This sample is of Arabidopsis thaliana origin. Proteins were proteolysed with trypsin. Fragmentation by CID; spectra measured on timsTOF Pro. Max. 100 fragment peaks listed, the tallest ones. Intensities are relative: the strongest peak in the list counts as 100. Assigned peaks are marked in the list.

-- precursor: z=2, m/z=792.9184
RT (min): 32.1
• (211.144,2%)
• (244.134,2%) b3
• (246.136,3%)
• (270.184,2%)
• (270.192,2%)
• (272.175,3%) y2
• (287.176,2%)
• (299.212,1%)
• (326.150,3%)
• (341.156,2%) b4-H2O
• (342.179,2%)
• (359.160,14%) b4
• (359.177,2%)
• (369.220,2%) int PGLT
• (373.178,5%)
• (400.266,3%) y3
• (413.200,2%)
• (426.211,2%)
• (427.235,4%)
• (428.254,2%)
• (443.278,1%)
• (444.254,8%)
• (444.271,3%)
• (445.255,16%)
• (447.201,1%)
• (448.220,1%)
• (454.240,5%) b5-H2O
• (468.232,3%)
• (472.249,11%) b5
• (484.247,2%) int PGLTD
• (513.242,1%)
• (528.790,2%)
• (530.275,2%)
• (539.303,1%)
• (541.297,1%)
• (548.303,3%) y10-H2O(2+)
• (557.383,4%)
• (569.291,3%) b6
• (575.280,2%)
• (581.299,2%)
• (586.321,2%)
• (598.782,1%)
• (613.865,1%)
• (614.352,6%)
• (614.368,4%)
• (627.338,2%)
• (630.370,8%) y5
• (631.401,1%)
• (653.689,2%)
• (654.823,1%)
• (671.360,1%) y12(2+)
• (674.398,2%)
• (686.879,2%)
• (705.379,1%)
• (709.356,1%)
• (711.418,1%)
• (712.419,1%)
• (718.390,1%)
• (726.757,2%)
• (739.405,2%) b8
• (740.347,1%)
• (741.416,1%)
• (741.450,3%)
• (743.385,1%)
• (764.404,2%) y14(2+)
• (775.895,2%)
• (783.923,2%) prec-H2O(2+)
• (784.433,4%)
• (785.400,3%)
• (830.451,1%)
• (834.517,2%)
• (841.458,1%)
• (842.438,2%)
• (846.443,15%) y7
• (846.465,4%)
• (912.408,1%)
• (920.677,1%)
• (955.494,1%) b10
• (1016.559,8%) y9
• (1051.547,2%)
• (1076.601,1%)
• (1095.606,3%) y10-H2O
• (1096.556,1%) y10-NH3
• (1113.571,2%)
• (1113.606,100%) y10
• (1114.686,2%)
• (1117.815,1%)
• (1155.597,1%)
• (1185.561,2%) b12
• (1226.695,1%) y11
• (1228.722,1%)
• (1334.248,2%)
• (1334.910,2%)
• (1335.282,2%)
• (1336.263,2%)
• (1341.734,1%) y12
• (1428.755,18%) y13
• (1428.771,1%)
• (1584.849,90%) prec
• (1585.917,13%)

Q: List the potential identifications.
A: GVSDLPGLTDTEKPR (prob. 0.99)

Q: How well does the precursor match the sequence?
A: +4.3 ppm, based on a calculated m/z of 792.9150.

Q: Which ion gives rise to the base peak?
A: m/z 1113.606 is due to y10, that is, the last 10 residues (PGLTDTEKPR), charge 1+.

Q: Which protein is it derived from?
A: Small ribosomal subunit protein eS6y (RPS6B, P51430), residues 119 to 133.